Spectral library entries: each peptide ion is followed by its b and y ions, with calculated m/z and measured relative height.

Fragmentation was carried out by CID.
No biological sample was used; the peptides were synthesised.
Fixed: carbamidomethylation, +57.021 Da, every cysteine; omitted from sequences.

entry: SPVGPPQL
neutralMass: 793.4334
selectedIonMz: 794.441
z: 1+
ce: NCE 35
Mass,Abund,label
707.4086,80,y7
663.3461,240,b7
610.3559,140,y6
535.2875,20,b6
511.2875,729,y5
454.2660,999,y4
438.2347,50,b5
357.2133,260,y3
341.1819,40,b4
260.1605,20,y2

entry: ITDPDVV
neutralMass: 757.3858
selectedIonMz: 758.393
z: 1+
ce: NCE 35
Mass,Abund,label
645.3090,70,y6
641.3141,999,b6
544.2613,90,y5
542.2457,50,b5
429.2344,230,y4
427.2187,80,b4
330.1660,10,b3

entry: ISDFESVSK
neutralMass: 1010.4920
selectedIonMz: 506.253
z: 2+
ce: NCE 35
Mass,Abund,label
898.4153,509,y8
865.3938,10,b8
811.3832,999,y7
778.3618,20,b7
696.3563,220,y6
592.2613,50,b5
549.2878,170,y5
463.2187,50,b4
449.7113,30,y8++
420.2453,120,y4
406.1953,20,y7++
333.2133,20,y3
316.1503,70,b3
234.1448,60,y2
201.1234,250,b2
147.1128,10,y1

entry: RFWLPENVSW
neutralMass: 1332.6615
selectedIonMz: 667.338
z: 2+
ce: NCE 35
Mass,Abund,label
1129.5789,539,b9
1042.5469,719,b8
1030.4993,30,y8
943.4785,150,b7
844.4199,110,y7
829.4355,70,b6
731.3359,839,y6
700.3929,20,b5
634.2831,40,y5
603.3401,999,b4
565.2931,390,b9++
521.7771,150,b8++
505.2405,50,y4
490.2561,150,b3
472.2429,30,b7++
415.2214,20,b6++
391.1976,70,y3
350.7001,30,b5++
304.1768,20,b2
292.1292,480,y2
205.0972,210,y1

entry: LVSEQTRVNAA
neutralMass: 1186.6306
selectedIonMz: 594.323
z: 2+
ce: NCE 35
Mass,Abund,label
1027.5531,77,b9
975.4854,571,y9
913.5101,406,b8
888.4534,132,y8
814.4418,307,b7
759.4108,209,y7
658.3406,143,b6
631.3522,241,y6
557.2930,176,b5
549.7988,999,b10++
537.7805,637,y10++
530.3045,384,y5
514.2802,582,b9++
488.2463,483,y9++
457.2587,99,b8++
444.7303,33,y8++
429.2344,121,b4
407.7245,33,b7++
380.2090,55,y7++
374.2034,165,y4
300.1918,55,b3
275.1350,55,y3
213.1598,110,b2

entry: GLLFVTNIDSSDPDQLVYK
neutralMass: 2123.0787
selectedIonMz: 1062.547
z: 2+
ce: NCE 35
Mass,Abund,label
1977.9803,40,b18
1840.8964,30,y16
1814.9171,200,b17
1715.8486,90,b16
1693.8279,110,y15
1602.7646,60,b15
1594.7595,460,y14
1493.7118,310,y13
1474.7061,50,b14
1379.6689,440,y12
1359.6791,10,b13
1266.5848,999,y11
1262.6263,310,b12
1151.5579,470,y10
1147.5994,100,b11
1034.0359,60,y18++
977.4938,440,y8
973.5353,230,b9
920.9518,240,y16++
862.4669,749,y7
858.5084,260,b8
847.4176,90,y15++
797.8834,80,y14++
765.4141,50,y6
747.3596,30,y13++
745.4243,100,b7
690.3381,40,y12++
650.3872,110,y5
633.7961,50,y11++
631.3813,80,b6
576.2826,20,y10++
532.7666,30,y9++
530.3337,140,b5
522.3286,100,y4
431.2653,80,b4
409.2445,80,y3
310.1761,60,y2